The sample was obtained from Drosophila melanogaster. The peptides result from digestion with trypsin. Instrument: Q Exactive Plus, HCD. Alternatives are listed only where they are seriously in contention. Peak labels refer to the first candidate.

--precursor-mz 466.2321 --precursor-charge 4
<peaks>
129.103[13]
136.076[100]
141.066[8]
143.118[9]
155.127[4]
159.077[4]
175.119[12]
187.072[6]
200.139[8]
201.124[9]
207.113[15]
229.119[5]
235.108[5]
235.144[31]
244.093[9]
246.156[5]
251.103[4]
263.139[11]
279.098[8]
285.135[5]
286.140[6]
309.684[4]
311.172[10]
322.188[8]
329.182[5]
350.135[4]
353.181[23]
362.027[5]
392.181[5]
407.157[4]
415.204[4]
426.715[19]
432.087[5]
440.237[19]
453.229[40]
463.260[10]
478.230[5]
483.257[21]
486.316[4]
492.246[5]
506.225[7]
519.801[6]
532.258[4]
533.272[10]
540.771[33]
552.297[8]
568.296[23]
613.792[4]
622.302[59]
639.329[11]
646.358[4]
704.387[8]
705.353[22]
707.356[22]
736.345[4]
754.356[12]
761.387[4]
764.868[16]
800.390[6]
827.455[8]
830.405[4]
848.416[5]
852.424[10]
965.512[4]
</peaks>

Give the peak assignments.
175.12 -> y1, 246.16 -> y2, 440.24 -> y4, 568.30 -> y5, 705.35 -> y6, 353.18 -> y6²⁺, 852.42 -> y7, 426.72 -> y7²⁺, 965.51 -> y8, 483.26 -> y8²⁺, 540.77 -> y9²⁺, 622.30 -> y10²⁺, 415.20 -> y10³⁺, 707.36 -> y12²⁺, 764.87 -> y13²⁺, 800.39 -> y14²⁺, 263.14 -> b2, 506.23 -> b5, 532.26 -> y9-NH3²⁺, 613.79 -> y10-NH3²⁺, 235.14 -> a2, 478.23 -> a5, 159.08 -> int AD-CO, 187.07 -> int AD, 201.12 -> int DL-CO, 207.11 -> int YA-CO, 229.12 -> int DL, 235.11 -> int YA, 244.09 -> int ADG, 251.10 -> int YD-CO, 279.10 -> int YD, 285.14 -> int FH, 286.14 -> int DGI, 350.14 -> int YAD, 392.18 -> int IYD, 407.16 -> int YADG, 136.08 -> imm. Y

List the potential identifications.
VYADGIYDLFHQGHAR, very strong

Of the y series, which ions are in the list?
y1, y2, y4, y5, y6, y7, y8, y9, y10, y12, y13 and y14.

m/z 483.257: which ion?
You are looking at y8²⁺ at m/z 483.257, which corresponds to the last 8 residues (LFHQGHAR), charge 2+.